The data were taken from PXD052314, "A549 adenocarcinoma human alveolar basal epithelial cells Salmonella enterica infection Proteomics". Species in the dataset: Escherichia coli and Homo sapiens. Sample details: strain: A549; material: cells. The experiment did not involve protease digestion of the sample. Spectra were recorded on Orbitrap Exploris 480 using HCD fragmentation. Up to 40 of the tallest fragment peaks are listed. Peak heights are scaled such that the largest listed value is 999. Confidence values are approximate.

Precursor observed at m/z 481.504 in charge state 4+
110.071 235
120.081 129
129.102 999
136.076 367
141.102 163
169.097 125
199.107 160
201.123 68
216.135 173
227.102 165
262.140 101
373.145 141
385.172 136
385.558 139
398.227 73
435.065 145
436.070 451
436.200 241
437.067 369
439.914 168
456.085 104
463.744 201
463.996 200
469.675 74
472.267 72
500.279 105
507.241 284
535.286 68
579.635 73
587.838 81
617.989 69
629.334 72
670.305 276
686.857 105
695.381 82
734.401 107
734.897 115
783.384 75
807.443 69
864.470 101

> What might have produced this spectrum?
APESAPLKSKMIYASSKD 99%

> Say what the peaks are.
immonium Y: 136.076
a2: 141.102
b2: 169.097
y2: 262.140
b4: 385.172
y4: 436.200
y17(4+): 463.744
y17(4+) M+1: 463.996
y5: 507.241
y17(3+): 617.989
y11(2+): 629.334
y6: 670.305
y13(2+): 734.401
y13(2+) M+1: 734.897
y7: 783.384